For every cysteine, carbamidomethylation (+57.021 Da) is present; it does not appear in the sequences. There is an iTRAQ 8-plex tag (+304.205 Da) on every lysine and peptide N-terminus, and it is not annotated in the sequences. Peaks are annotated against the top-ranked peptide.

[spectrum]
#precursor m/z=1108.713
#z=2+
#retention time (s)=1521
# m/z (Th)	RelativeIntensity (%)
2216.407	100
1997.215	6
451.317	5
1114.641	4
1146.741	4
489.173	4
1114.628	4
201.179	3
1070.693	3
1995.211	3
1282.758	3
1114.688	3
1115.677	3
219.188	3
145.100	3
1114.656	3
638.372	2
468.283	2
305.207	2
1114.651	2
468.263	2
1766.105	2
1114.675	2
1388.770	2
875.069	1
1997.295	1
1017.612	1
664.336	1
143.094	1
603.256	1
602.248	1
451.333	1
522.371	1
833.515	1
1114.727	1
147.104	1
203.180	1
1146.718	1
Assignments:
451.32 → y1
468.28 → b1
638.37 → b3
875.07 → y11²⁺
1070.69 → b4
1146.72 → y8
1282.76 → b6
1766.11 → b11
2216.41 → p
Best candidate: YGIKPDLVSLAK
Certainty: 90%
Other possibilities: none found
Modifications: only the fixed ones
Formula: C82[13C]21H174N23[15N]3O26
Theoretical neutral mass: 2215.3708 Da
Explained intensity: 64%
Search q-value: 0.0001
Precursor neutral mass: 2215.411 Da
Order not fixed by the main ion series: G2-I3, P5-D6, L7-A11

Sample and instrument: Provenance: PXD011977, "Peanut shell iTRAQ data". The sample originates from Arachis hypogaea. Experimental condition: run type: fraction series; material: shell; extract: high-pH reversed-phase peptide fraction; itraq channels: mixed treatment conditions. The proteins had been digested by trypsin. Acquisition instrument: TripleTOF 5600.